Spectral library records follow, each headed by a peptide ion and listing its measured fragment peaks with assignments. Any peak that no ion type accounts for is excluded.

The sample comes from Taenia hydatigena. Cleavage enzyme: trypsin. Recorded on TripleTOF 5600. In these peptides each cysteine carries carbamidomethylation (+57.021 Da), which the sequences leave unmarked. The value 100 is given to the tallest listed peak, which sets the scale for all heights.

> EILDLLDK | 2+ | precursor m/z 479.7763
147.1149 5 y1
201.1249 9 internal LD-CO
215.1416 33 a2
225.1266 6 b2-H2O
227.1765 2 internal IL
229.1201 21 internal LD
243.1348 6 b2
244.1318 4 y2-H2O
245.1137 3 y2-NH3
262.1422 35 y2
338.2089 14 b3-H2O
342.2039 15 internal ILD
357.2144 2 y3-H2O
375.2254 34 y3
453.2366 26 b4-H2O
455.2855 2 internal ILDL
457.2320 4 internal DLLD
488.3088 52 y4
566.3202 11 b5-H2O
585.3214 5 y5-H2O
603.3351 100 y5
679.4062 4 b6-H2O
698.4103 3 y6-H2O
716.4183 99 y6
829.4965 2 y7
Certainty: confident

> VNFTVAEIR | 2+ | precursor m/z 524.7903
120.0831 12 imm F
175.1171 10 y1
186.1251 7 a2
197.0909 9 b2-NH3
214.1170 46 b2
271.1803 8 y2-NH3
288.1985 29 y2
294.1776 7 y5^2+
361.1837 21 b3
401.2020 9 internal TVAE
417.2474 20 y3
444.2293 10 b4-H2O
462.2425 12 b4
488.2783 48 y4
561.2919 11 b5
587.3505 82 y5
615.3088 8 b6-NH3
632.3429 7 b6
688.3882 59 y6
835.4692 100 y7
932.4875 11 y8-NH3
949.5074 32 y8
Certainty: confident

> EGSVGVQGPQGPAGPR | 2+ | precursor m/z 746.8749
226.1164 9 internal PQ
255.1428 8 y2-NH3
256.0962 13 b3-H2O
272.1735 9 y2
285.1522 13 internal GVQ
329.1927 23 y3
340.1575 11 internal GPQG
412.1862 34 b5-H2O
430.1954 12 b5
497.2755 16 y5
511.2536 16 b6-H2O
537.2733 16 y6-NH3
554.3093 38 y6
639.3178 11 b7-H2O
657.3255 16 b7
665.3279 9 y7-NH3
682.3546 9 y7
696.3369 21 b8-H2O
779.4135 44 y8
819.4109 11 y9-NH3
836.4225 100 y9
947.4576 21 y10-NH3
964.4901 99 y10
1063.5529 23 y11
1103.5411 11 y12-NH3
1120.5756 56 y12
Certainty: confident

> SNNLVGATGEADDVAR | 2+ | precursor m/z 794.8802
175.1192 5 y1
185.0577 3 b2-NH3
202.0826 20 b2
229.1319 2 y2-NH3
288.1270 4 a3
299.0982 4 b3-NH3
316.1235 19 b3
327.2044 4 internal NLV
345.2260 13 y3
401.2133 9 a4
412.1868 3 b4-NH3
429.2096 15 b4
460.2484 10 y4
494.2288 3 y10-NH3^2+
500.2807 3 a5
511.2465 8 b5-NH3
528.2868 3 b5
575.2806 5 y5
646.3202 5 y6
656.3452 2 b7
757.3918 2 b8
775.3549 5 y7
832.3896 12 y8
915.4111 2 y9-H2O
933.4132 23 y9
1004.4791 9 y10
1043.4563 5 y11-H2O
1061.4851 100 y11
1142.5485 4 y12-H2O
1160.5524 39 y12
1273.6466 7 y13
Certainty: confident

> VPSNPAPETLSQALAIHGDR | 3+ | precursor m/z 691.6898
175.1187 48 y1
347.1713 50 y3
467.2258 46 internal PSNPA
478.2201 55 b5-NH3
484.2312 100 y4
566.2930 50 b6
597.3096 89 y5
668.3539 90 y6
781.4315 84 y7
792.3752 38 b8
852.4847 45 y8
875.4250 60 b9-H2O
893.4279 50 b9
963.4920 51 y9-NH3
987.5118 55 y19^2+
1067.5565 100 y10
1507.7944 50 y14
1675.8608 59 y16
Certainty: probable